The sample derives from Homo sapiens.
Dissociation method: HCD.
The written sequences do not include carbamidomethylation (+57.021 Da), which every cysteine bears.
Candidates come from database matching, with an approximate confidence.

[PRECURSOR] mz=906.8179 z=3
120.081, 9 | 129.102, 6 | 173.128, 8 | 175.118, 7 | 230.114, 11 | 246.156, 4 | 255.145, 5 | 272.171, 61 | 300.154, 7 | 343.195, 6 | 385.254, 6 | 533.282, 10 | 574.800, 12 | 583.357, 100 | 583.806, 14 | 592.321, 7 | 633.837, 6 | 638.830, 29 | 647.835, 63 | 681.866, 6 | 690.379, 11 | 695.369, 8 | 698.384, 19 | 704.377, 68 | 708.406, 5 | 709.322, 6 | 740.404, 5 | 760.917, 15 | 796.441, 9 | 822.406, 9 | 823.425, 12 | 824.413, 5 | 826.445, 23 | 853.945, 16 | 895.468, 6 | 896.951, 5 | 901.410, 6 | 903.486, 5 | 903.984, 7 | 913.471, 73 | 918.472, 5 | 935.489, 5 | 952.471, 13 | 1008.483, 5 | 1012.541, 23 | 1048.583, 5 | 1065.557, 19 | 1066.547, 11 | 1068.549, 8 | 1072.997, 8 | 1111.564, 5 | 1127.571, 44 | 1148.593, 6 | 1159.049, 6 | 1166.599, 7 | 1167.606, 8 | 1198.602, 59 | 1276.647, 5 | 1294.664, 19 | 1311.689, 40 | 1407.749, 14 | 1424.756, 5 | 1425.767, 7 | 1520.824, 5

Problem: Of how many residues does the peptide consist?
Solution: The peptide is 24 residues long.

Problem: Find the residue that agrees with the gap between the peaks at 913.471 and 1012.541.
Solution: Gap of 99.070 observed, consistent with residue mass 99.068 for valine (V).

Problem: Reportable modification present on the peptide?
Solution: None.

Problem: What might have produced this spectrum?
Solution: {"KITHEVDELTQIIADVSQDPTLPR": 0.99}

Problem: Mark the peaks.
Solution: 583.357: y5; 913.471: y8; 704.377: b12++; 647.835: b11++; 272.171: y2; 1198.602: y11; 1127.571: y10; 1311.689: y12; 638.830: b11-H2O++; 1012.541: y9; 826.445: y7; 1065.557: b9; 698.384: y6; 1294.664: b11; 853.945: b15++; 760.917: b13++; 1407.749: b12; 583.806: b10++; 952.471: b8; 574.800: b10-H2O++; 823.425: b7; 230.114: internal TQ; 533.282: b9++; 796.441: b14++; 695.369: b12-H2O++; 1167.606: b21++; 1068.549: b19++; 175.118: y1; 300.154: internal IAD; 903.984: b16++ 13C; 1166.599: b10; 1425.767: y13 13C; 1148.593: b10-H2O; 343.195: internal LTQ; 895.468: y8-H2O; 385.254: y3; 255.145: y2-NH3; 708.406: b6; 1424.756: y13; 903.486: b16++; 1520.824: b13; 1111.564: y20-NH3++; 1276.647: b11-H2O

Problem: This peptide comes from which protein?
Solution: DNA-directed RNA polymerase II subunit RPB9 (POLR2I, P36954), residues 57 to 80.

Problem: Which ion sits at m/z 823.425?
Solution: The peak at m/z 823.425 is assigned to b7, which represents the first 7 residues (KITHEVD), charge 1+.

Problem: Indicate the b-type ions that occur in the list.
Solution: b6, b7, b8, b9, b10, b11, b12, b13, b14, b15, b16, b19 and b21.

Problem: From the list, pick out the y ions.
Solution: y1, y2, y3, y5, y6, y7, y8, y9, y10, y11, y12 and y13.